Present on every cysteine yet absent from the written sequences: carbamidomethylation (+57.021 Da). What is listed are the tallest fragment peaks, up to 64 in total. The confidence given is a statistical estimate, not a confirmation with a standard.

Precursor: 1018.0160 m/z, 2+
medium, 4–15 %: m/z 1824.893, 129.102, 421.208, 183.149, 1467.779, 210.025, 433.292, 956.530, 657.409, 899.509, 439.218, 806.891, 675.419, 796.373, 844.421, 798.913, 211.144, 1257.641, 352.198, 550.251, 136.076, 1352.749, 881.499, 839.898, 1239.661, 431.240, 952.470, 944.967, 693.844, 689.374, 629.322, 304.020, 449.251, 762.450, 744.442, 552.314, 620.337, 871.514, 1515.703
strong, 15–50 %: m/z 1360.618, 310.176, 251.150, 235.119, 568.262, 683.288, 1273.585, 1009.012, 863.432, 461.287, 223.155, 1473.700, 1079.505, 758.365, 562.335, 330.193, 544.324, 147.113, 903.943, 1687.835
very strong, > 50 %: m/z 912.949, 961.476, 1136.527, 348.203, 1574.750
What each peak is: y1 +K = 147.11; y2 +Y = 310.18; y3 +E = 439.22; y4 +E = 568.26; y5 +D = 683.29; y6 +I = 796.37; y8 +PW = 1079.51; y9 +G = 1136.53; y10 +H = 1273.59; y11 +S = 1360.62; y12 +I = 1473.70; y13 +T = 1574.75; y14 +L = 1687.84; y14^2 = 844.42; y15 +H = 1824.89; y15^2 = 912.95; y16^2 +P = 961.48; b2 +IP = 211.14; b3 +H = 348.20; b4 +L = 461.29; b5 +T = 562.34; b6 +I = 675.42; b7 +S = 762.45; b8 +H = 899.51; b9 +G = 956.53; b11 +PW = 1239.66; b11^2 = 620.34; b12 +I = 1352.75; b13 +D = 1467.78; b14^2 +E = 798.91; b15^2 +E = 863.43; b16^2 +Y = 944.97; y1-18 = 129.10; y3-18 = 421.21; y4-18 = 550.25; y15-18^2 = 903.94; y16-18^2 = 952.47; b3-18 = 330.19; b5-18 = 544.32; b6-18 = 657.41; b7-18 = 744.44; b8-18 = 881.50; a2 = 183.15; a4 = 433.29; a8 = 871.51; parent-18^2 = 1009.01; internal HL-28 = 223.16; internal PH = 235.12; internal HL = 251.15; internal HLT = 352.20; internal PHLT = 449.25; imm. Y = 136.08
Candidates:
  IPHLTISHGPWIDEEYK (confident)
Formula: C95H139N23O27
Calculated mass: 2034.0211 Da
Error: -1.8 ppm
Cleavages seen: 15 of 16
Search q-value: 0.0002
Protein's organism: Homo sapiens

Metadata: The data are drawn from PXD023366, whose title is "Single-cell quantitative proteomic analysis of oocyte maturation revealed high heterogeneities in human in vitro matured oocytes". Species sampled: Homo sapiens. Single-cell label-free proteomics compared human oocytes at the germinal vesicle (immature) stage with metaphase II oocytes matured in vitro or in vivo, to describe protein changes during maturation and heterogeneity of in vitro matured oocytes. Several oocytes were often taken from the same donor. Sample conditions: material: oocyte (single cell); time: germinal vesicle stage; treatment: none (immature). Proteins were subjected to digestion with trypsin. These are HCD spectra acquired on Q Exactive HF.